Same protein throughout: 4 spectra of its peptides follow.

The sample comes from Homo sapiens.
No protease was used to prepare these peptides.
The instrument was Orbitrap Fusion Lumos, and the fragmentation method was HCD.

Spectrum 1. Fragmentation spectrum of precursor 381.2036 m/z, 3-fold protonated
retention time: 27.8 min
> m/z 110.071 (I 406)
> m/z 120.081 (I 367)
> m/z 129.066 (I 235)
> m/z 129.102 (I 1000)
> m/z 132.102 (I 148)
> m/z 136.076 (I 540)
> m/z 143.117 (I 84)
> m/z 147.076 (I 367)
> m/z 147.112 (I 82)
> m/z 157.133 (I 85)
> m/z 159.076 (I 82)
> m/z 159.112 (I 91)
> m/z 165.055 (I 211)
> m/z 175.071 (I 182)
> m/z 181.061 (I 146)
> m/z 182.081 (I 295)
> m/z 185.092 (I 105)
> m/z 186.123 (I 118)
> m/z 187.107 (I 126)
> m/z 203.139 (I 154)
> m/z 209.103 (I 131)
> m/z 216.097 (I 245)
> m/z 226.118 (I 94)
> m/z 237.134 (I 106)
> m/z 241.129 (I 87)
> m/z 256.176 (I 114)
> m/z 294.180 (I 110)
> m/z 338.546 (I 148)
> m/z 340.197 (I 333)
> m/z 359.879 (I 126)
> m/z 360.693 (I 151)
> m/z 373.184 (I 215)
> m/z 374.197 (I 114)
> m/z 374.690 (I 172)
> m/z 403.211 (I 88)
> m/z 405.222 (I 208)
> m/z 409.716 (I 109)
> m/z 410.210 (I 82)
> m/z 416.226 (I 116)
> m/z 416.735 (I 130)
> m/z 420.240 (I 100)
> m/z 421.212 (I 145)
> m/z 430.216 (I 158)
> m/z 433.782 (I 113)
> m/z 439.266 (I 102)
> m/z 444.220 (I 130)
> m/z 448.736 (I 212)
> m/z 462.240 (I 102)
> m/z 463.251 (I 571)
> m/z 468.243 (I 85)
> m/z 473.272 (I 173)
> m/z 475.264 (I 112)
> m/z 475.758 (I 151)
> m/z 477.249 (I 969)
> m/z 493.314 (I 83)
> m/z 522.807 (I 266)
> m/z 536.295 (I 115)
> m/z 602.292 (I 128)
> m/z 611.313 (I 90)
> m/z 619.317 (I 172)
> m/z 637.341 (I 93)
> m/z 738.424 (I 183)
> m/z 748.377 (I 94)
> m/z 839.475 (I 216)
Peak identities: 132.102 y1+, 203.139 y2+, 340.197 y3+, 439.266 y4+, 738.424 y7+, 839.475 y8+, 420.240 y8++, 175.071 b2+, 475.264 y9-H2O++, 475.758 y9-NH3++, 147.076 a2+, 110.071 imm. H
Candidates:
- SSQTGNKVHAI	0.99

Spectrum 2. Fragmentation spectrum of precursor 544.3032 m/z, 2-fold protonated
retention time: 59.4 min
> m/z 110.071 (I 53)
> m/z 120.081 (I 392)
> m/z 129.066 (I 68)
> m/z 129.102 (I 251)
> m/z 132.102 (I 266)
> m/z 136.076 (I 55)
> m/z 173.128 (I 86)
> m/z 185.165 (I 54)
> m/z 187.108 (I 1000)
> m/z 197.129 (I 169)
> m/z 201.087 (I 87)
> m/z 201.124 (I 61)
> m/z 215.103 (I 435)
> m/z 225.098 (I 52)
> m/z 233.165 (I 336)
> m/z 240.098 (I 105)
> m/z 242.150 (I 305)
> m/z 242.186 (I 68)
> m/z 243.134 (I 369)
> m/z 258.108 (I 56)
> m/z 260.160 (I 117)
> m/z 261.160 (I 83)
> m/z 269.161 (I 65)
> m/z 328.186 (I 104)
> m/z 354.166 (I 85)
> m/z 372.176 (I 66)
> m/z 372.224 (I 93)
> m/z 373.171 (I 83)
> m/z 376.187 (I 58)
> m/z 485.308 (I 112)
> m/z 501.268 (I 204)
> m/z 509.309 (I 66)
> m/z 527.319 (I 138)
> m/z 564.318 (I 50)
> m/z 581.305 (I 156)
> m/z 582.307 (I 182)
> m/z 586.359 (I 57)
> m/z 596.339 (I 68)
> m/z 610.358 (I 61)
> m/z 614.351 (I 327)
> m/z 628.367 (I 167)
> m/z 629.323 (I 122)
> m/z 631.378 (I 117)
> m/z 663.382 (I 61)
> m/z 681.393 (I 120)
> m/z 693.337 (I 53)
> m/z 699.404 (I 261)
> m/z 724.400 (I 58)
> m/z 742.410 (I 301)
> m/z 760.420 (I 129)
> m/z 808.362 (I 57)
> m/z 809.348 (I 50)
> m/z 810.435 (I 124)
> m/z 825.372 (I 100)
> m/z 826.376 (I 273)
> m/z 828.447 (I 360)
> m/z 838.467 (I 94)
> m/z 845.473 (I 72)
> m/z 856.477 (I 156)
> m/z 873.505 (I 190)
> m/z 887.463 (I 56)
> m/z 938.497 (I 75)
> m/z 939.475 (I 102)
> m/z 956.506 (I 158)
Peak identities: 132.102 y1+, 260.160 y2+, 760.420 y7+, 873.505 y8+, 215.103 b2+, 328.186 b3+, 527.319 b5+, 628.367 b6+, 699.404 b7+, 828.447 b8+, 956.506 b9+, 242.150 y2-H2O+, 243.134 y2-NH3+, 372.176 y3-NH3+, 742.410 y7-H2O+, 856.477 y8-NH3+, 509.309 b5-H2O+, 610.358 b6-H2O+, 681.393 b7-H2O+, 810.435 b8-H2O+, 938.497 b9-H2O+, 939.475 b9-NH3+, 187.108 a2+, 201.087 AE internal, 240.098 EQ-H2O internal, 242.186 LK internal, 258.108 EQ internal, 372.224 KATA internal, 373.171 ATAE internal
Candidates:
- DVLKATAEQI	0.99

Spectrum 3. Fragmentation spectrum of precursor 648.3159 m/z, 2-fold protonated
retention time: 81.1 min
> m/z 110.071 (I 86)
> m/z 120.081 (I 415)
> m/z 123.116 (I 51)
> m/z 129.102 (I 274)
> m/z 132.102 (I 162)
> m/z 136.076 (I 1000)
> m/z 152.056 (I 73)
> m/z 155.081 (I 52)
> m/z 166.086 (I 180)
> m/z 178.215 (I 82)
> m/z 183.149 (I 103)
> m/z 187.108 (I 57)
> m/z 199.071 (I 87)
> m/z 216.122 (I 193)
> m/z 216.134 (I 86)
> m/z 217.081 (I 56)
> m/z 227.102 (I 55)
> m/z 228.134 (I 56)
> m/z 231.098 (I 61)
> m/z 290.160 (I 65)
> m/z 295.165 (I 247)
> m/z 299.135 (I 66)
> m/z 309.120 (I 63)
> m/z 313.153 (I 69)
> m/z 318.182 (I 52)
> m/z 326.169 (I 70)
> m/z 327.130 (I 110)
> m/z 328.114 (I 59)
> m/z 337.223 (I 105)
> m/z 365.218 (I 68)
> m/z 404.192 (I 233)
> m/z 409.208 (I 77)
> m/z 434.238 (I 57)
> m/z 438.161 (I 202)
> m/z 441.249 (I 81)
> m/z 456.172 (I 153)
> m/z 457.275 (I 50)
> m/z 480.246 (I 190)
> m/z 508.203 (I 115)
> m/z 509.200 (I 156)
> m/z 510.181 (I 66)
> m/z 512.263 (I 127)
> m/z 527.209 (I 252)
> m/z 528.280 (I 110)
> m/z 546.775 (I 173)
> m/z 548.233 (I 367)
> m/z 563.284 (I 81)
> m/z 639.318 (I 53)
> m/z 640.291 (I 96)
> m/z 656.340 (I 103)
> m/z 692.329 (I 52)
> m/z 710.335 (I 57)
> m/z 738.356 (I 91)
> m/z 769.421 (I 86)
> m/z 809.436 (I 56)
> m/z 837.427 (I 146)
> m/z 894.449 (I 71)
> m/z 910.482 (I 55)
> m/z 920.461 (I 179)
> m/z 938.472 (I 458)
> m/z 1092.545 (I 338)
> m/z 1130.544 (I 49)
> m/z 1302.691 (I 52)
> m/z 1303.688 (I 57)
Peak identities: 166.086 y1+, 313.153 y2+, 441.249 y3+, 528.280 y4+, 656.340 y5+, 769.421 y6+, 327.130 b3+, 456.172 b4+, 527.209 b5+, 640.291 b6+, 1130.544 b10+, 309.120 b3-H2O+, 438.161 b4-H2O+, 509.200 b5-H2O+, 510.181 b5-NH3+, 299.135 a3+, 457.275 LQSK internal, 120.081 imm. F
Candidates:
- (pyro)-QNTEALQSKFF	0.99

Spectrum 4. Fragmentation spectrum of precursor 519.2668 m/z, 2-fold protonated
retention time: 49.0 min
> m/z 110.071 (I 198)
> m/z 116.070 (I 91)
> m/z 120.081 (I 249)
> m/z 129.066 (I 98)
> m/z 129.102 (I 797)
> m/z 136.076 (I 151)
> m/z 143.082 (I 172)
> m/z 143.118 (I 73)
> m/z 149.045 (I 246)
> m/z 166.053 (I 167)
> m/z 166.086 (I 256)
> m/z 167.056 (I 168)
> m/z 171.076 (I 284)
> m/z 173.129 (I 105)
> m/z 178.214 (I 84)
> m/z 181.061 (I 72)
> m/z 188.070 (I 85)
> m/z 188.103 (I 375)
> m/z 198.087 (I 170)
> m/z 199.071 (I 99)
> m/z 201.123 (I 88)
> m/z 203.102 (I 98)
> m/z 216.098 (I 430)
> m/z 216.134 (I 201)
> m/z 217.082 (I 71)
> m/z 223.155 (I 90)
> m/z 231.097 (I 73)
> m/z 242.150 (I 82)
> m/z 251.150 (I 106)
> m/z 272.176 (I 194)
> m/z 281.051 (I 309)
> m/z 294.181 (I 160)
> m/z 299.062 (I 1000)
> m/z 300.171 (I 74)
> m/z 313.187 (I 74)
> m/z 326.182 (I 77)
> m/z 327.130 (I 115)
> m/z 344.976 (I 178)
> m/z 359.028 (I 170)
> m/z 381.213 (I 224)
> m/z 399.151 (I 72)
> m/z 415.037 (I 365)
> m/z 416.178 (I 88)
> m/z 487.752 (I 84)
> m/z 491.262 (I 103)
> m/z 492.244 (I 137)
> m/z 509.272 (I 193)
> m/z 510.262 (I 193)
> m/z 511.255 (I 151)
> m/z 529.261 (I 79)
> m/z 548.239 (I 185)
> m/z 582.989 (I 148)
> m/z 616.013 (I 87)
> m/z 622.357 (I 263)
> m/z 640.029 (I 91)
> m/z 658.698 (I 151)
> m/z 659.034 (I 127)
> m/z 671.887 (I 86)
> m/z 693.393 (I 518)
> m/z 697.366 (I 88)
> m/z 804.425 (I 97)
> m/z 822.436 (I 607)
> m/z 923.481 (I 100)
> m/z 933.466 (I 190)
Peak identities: 166.086 y1+, 294.181 y2+, 381.213 y3+, 509.272 y4+, 622.357 y5+, 693.393 y6+, 822.436 y7+, 923.481 y8+, 216.098 b2+, 416.178 b4+, 529.261 b5+, 491.262 y4-H2O+, 492.244 y4-NH3+, 804.425 y7-H2O+, 198.087 b2-H2O+, 199.071 b2-NH3+, 327.130 b3-H2O+, 399.151 b4-NH3+, 511.255 b5-H2O+, 188.103 a2+, 510.262 precursor-H2O++, 313.187 ALQ internal, 120.081 imm. F
Candidates:
- NTEALQSKF	0.99

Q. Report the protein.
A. 2,4-dienoyl-CoA reductase [(3E)-enoyl-CoA-producing], mitochondrial (DECR1, Q16698).

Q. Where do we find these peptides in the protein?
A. QNTEALQSKFF (34-44), NTEALQSKF (35-43), DVLKATAEQI (94-103), SSQTGNKVHAI (104-114).

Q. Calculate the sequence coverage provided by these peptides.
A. The protein has 335 residues and they cover 32 of them (10%).